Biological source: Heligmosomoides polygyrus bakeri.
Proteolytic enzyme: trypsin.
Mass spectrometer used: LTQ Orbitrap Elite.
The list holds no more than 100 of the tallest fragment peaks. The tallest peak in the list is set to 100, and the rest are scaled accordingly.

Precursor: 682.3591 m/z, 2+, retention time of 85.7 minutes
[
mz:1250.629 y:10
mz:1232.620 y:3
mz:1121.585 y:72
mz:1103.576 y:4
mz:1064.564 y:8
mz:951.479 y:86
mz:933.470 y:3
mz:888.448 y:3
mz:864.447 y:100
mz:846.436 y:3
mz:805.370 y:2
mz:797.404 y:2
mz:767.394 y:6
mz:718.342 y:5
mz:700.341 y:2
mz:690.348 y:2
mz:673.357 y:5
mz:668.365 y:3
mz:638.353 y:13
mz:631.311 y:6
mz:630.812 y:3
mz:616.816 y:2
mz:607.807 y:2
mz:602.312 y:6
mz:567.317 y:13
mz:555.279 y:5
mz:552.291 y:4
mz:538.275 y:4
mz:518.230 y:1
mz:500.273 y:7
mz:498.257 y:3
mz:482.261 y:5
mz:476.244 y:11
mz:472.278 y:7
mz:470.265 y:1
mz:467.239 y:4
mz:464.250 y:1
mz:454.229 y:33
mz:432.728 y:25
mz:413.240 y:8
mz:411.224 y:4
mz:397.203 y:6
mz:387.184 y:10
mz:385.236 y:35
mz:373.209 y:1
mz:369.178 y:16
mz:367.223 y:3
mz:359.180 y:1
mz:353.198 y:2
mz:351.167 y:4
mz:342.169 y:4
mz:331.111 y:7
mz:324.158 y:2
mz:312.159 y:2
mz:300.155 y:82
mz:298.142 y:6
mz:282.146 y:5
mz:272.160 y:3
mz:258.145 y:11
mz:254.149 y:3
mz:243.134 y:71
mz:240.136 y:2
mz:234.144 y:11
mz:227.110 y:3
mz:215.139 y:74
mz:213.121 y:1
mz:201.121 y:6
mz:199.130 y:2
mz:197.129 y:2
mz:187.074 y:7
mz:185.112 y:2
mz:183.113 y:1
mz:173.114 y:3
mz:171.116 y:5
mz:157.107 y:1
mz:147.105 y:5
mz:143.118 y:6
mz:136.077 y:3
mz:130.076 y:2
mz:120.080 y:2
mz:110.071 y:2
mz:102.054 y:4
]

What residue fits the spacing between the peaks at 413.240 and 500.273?
Observed difference: 87.033. Matching residue: serine (S). Residue mass: 87.032.

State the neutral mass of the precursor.
1362.704 Da, which is the difference m/z − 1.00728 multiplied by 2.

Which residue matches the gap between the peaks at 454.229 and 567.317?
A residue mass of 113.084, that of leucine or isoleucine (L/I), matches the observed gap of 113.088.

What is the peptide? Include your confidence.
LEGLSPEAIGYSK
How sure: very high, 99%

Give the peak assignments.
m/z 102.054: imm(E)
m/z 136.077: imm(Y)
m/z 215.139: a2
m/z 234.144: y2
m/z 240.136: int GLS-H2O
m/z 243.134: b2
m/z 258.145: int GLS
m/z 272.160: a3
m/z 282.146: b3-H2O
m/z 298.142: int PEA
m/z 300.155: b3
m/z 411.224: int PEAI
m/z 413.240: b4
m/z 432.728: y8(2+)
m/z 454.229: y4
m/z 467.239: y9-H2O(2+)
m/z 472.278: a5
m/z 476.244: y9(2+)
m/z 482.261: b5-H2O
m/z 500.273: b5
m/z 552.291: y11-H2O(2+)
m/z 567.317: y5
m/z 616.816: y12-H2O(2+)
m/z 631.311: int PEAIGY
m/z 638.353: y6
m/z 673.357: precursor-H2O(2+)
m/z 767.394: y7
m/z 797.404: b8
m/z 846.436: y8-H2O
m/z 864.447: y8
m/z 933.470: y9-H2O
m/z 951.479: y9
m/z 1064.564: y10
m/z 1103.576: y11-H2O
m/z 1121.585: y11
m/z 1232.620: y12-H2O
m/z 1250.629: y12